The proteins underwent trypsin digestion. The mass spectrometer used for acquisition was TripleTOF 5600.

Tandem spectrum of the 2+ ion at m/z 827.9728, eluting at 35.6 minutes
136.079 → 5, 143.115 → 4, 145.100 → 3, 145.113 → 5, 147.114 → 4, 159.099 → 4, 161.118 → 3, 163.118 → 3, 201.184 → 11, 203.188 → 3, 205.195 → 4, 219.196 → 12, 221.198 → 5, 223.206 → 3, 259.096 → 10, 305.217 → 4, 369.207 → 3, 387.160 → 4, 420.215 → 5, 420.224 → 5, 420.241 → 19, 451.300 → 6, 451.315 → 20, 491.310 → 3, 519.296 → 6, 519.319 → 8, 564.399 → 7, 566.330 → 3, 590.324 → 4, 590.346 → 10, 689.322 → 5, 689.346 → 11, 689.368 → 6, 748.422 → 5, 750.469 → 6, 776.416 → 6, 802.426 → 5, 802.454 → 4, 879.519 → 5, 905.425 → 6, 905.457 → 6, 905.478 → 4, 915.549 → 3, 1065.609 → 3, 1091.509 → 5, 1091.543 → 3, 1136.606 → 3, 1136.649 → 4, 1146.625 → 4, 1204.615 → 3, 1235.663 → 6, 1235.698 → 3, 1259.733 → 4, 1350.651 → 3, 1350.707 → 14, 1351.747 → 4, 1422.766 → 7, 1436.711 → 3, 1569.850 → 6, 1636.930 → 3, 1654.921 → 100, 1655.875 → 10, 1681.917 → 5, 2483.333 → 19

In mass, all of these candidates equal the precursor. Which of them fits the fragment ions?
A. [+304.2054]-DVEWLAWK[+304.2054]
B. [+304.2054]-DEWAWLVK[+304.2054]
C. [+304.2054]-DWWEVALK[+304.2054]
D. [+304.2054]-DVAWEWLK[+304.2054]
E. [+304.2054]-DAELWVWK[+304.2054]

Answer: D ([+304.2054]-DVAWEWLK[+304.2054]).

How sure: very strong, 99%
What each peak is: parent 1654.92 | y1 451.32 | b1 420.24 | b3 590.35 | y2 564.40 | b2 519.30 | b4 776.42 | b5 905.46 | y3 750.47 | a4 748.42 | y4 879.52 | y6 1136.65 | b6 1091.54 | y5 1065.61 | y7 1235.70 | b7 1204.62 | a2 491.31